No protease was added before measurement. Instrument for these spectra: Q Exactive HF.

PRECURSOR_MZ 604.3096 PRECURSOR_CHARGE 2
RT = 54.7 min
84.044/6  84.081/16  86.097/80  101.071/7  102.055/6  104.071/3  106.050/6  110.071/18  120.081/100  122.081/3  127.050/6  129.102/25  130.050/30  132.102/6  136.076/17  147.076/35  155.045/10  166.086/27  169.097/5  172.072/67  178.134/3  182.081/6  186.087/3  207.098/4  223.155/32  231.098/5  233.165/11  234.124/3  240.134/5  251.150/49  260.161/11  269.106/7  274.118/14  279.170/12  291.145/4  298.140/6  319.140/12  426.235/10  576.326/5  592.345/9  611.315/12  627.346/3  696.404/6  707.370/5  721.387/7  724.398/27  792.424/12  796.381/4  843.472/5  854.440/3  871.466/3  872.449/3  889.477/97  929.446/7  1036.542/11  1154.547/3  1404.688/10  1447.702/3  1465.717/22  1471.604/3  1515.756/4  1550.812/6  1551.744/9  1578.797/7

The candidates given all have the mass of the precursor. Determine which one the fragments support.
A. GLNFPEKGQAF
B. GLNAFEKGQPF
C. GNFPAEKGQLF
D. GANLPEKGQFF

C - GNFPAEKGQLF.

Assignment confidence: 0.99
What each peak is:
mz,ion
120.081,immonium F
889.477,y8
86.097,immonium L/I
172.072,b2
166.086,y1
84.081,immonium K-NH3
319.140,b3
279.170,y2
792.424,y7
611.315,PAEKGQ internal
1036.542,y9
426.235,PAEK internal
155.045,b2-NH3
592.345,y5
929.446,b9
101.071,immonium Q
721.387,y6
298.140,PAE internal
102.055,immonium E
84.044,immonium E-H2O
169.097,PA internal
291.145,a3
871.466,y8-H2O
872.449,y8-NH3
186.087,GQ internal